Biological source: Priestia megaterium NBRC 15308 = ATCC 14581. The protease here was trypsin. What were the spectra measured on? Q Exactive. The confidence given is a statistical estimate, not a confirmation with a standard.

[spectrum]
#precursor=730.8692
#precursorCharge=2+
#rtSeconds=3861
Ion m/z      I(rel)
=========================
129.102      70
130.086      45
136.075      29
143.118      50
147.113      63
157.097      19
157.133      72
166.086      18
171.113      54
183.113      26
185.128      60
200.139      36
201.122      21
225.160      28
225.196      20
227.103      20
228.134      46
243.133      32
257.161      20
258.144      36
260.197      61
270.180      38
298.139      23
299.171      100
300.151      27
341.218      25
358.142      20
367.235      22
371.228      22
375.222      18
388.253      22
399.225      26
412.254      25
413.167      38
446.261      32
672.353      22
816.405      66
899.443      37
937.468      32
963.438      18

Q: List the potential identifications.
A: VGLEVM[+15.9949]SGPEADIK [0.99]

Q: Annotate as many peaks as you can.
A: 129.102 [a2]; 130.086 [y1-NH3]; 147.113 [y1]; 157.097 [b2]; 260.197 [y2]; 270.180 [b3]; 298.139 [internal PEA]; 371.228 [a4]; 375.222 [y3]; 399.225 [b4]; 413.167 [internal PEAD]; 446.261 [y4]; 672.353 [y6]; 816.405 [y8]; 899.443 [y9-CH4SO]; 963.438 [y9]
Looks chimeric with: ALNLLSQNGYIQK (2+, m/z 731.41): 185.128 [b2]; 299.171 [b3]; 388.253 [y3]; 412.254 [b4]; 937.468 [y8]